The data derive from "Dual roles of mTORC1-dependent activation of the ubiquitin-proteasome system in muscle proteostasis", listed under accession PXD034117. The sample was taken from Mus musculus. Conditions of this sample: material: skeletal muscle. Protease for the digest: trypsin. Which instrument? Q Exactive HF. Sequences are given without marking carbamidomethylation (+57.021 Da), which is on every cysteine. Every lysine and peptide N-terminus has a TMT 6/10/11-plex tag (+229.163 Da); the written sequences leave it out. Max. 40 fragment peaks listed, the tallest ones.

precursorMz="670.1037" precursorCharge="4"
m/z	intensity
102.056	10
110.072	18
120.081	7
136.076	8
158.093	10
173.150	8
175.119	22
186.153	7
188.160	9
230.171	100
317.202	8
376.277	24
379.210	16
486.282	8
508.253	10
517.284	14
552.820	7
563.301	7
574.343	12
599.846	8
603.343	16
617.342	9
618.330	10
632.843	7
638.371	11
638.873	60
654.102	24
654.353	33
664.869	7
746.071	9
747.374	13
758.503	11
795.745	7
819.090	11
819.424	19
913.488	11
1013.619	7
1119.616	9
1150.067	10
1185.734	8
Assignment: SAETEKEM[+15.9949]ATMKEEFGR
Reliability: 90%
Other possibilities: SAETEKEMATM[+15.9949]KEEFGR 10%
Intensity explained: 49% | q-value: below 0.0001 | From protein: Myosin-7 (Myh7, Q91Z83) | Location: 842-858 | Organism: Mus musculus | Measured neutral mass: 2676.386 Da
Peaks accounted for (top candidate): 175.119 (y1 +R), 379.210 (y3 +FG), 508.253 (y4 +E), 563.301 (y7^2 +MKE), 317.202 (b1 +S), 517.284 (b3 +AE), 618.330 (b4 +T), 747.374 (b5 +E), 552.820 (b6^2 +K), 617.342 (b7^2 +E), 158.093 (y1-NH3), 654.102 (p-CH4SO^4), 102.056 (imm E), 120.081 (imm F), 230.171 (tag ion), 654.353 (p-CH4SO^4 M+1)